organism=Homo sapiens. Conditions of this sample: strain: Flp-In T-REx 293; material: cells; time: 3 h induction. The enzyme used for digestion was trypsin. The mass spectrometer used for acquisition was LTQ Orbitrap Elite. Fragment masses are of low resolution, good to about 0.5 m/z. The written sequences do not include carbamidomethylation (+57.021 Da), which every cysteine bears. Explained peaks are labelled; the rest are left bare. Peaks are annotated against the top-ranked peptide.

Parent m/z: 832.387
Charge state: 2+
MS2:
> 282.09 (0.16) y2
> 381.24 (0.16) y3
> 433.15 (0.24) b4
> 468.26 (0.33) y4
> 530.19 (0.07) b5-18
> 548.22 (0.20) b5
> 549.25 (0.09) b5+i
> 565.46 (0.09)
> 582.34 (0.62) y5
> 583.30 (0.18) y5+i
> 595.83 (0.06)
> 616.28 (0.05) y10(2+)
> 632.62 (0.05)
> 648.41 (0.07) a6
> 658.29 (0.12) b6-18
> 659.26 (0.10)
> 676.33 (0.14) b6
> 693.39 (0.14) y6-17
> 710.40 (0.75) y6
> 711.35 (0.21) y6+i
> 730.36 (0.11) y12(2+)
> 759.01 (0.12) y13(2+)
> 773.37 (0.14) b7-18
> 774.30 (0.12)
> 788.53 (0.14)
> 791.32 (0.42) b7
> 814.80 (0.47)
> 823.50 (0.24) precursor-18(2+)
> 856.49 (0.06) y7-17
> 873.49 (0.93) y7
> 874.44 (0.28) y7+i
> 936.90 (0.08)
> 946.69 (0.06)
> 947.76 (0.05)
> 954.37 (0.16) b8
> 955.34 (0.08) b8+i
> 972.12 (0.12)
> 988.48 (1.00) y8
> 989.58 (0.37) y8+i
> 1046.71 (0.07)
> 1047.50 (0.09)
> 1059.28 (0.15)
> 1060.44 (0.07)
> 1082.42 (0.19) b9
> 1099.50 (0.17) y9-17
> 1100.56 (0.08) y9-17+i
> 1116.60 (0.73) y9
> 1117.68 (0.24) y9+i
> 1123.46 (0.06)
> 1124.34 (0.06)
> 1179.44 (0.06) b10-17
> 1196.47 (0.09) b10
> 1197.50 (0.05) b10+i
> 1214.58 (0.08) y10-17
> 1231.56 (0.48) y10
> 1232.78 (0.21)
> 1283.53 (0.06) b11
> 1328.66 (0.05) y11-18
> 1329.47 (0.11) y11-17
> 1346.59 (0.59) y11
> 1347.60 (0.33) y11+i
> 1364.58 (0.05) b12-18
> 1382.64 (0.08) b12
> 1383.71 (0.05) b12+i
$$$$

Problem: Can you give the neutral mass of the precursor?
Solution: The calculation (m/z − 1.00728) × 2 returns 1662.759 Da.

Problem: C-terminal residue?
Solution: The residue is arginine (R).

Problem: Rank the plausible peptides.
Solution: FGIDDQDYQNSVTR(+6)
Reliability: 99%

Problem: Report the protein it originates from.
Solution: Phosphatidylinositol 5-phosphate 4-kinase type-2 beta (PIP4K2B, P78356), residues 110 to 123.

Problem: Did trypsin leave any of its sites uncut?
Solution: Missed cleavages: none.

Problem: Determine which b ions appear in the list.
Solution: b4, b5, b6, b7, b8, b9, b10, b11 and b12.